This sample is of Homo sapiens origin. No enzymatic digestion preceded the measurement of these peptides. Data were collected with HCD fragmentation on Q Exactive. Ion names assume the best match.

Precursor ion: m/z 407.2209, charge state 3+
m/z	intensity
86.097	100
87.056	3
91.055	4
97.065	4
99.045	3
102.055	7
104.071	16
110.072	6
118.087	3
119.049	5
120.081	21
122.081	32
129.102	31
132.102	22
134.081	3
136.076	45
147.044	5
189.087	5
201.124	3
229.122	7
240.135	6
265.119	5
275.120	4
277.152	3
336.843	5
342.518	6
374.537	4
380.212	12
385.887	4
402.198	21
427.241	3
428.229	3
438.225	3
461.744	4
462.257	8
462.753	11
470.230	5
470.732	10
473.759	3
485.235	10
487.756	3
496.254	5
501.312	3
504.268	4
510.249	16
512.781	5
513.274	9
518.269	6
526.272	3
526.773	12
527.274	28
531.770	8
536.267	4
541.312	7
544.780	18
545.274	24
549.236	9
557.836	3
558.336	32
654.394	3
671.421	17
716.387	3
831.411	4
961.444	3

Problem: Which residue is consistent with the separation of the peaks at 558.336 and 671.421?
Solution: The gap equals 113.085 and corresponds to leucine or isoleucine (L/I), which has a residue mass of 113.084.

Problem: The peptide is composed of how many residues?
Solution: 11 residues in total.

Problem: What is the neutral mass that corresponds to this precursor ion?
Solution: Take the m/z, subtract 1.00728, multiply what remains by 3, and you get 1218.641 Da.

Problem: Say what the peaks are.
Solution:
L/I immonium: 86.097
y5: 558.336
y1: 132.102
b4: 402.198
b10++: 544.780
y6: 671.421
b5-CH4SO: 485.235
b5: 549.236
E immonium: 102.055
y2-NH3: 229.122
y5-NH3: 541.312
b2-H2O: 240.135
b10-NH3++: 536.267
precursor-CH4SO+++: 385.887
b5++: 275.120
b8++: 438.225
y4: 501.312
b9++: 487.756
N immonium: 87.056
y6-NH3: 654.394
internal-GRVN: 427.241

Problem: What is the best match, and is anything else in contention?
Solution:
- KESGM[Oxidation]LGRVNL, high

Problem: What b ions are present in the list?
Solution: b4, b5, b8, b9 and b10.